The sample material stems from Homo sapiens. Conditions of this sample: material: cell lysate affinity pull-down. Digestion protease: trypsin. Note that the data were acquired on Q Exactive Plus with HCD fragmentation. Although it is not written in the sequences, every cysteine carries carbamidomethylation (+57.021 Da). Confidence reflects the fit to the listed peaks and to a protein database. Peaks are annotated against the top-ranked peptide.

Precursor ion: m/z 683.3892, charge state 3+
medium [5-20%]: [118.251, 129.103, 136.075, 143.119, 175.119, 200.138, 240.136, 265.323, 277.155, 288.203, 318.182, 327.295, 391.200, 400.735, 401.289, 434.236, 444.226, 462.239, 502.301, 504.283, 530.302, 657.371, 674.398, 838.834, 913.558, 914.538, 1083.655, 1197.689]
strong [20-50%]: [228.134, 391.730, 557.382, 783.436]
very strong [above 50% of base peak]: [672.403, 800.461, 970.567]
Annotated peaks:
  175.12 y1 +R
  288.20 y2 +L
  401.29 y3 +L
  557.38 y5 +GV
  672.40 y6 +N[Deamidated]
  800.46 y7 +Q
  400.74 y7(2+)
  913.56 y8 +L
  970.57 y9 +G
  1083.66 y10 +I
  1197.69 y11 +N
  462.24 b5
  783.44 y7-NH3
  240.14 b3-H2O
  444.23 b5-H2O
  200.14 int(LN-CO)
  228.13 int(LN)
  277.16 int(LY)
  318.18 int(IGF)
  391.20 int(YLN)
  504.28 int(LYLN)
  136.08 imm. Y
Peptide call: GSIGFLYLNIGLQN[Deamidated]GVLLR, probability 0.99
Mods: deamidation on N14; Elemental formula: C95H154N24O26; Theoretical neutral mass: 2047.1466 Da; Error: -0.4 ppm; Explained intensity: 81%; Source protein: Splicing factor 3B subunit 3 (SF3B3, Q15393); Residues: 658-676; Order not shown by the fragments: G1-F5, L6-L8, G15-V16